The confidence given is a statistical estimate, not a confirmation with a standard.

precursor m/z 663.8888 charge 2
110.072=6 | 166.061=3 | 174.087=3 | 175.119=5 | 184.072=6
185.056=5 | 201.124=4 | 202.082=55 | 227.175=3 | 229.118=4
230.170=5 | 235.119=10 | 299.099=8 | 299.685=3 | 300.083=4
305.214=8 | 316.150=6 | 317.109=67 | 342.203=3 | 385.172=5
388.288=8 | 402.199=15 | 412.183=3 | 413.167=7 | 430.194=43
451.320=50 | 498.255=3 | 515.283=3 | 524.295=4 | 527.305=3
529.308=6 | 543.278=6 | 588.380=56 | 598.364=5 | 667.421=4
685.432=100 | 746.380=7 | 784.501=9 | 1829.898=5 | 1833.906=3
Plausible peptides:
1) NSDIIVPHK[TMTpro] | confident, 99%
Molecular formula: C53[13C]7H100N14[15N]2O17
Theoretical neutral mass: 1325.7628 Da
Error: +0.2 ppm
Explained intensity: 88%
Cleavages seen: 7 of 8
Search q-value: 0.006
Neutral mass: 1325.763 Da
Fragment assignments: 110.072: immonium H, 174.087: a2, 184.072: b2-H2O, 185.056: b2-NH3, 201.124: int DI-CO, 202.082: b2, 227.175: int II, 229.118: int DI, 235.119: int PH, 299.099: b3-H2O, 300.083: b3-NH3, 305.214: cleaved tag, 316.150: int SDI, 317.109: b3, 342.203: int DII, 402.199: a4, 412.183: b4-H2O, 413.167: b4-NH3, 430.194: b4, 451.320: y1, 515.283: a5, 543.278: b5, 588.380: y2, 667.421: y3-H2O, 685.432: y3, 784.501: y4

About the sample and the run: The sample was prepared from Homo sapiens. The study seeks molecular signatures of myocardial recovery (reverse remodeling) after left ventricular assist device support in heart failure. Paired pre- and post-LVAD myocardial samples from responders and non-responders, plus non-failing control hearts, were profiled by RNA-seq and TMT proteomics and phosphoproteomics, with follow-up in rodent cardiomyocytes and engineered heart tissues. The proteins were cleaved with trypsin. The instrument used was Q Exactive HF-X. Where isotope peaks gave a fragment's charge, it was converted to its singly charged m/z.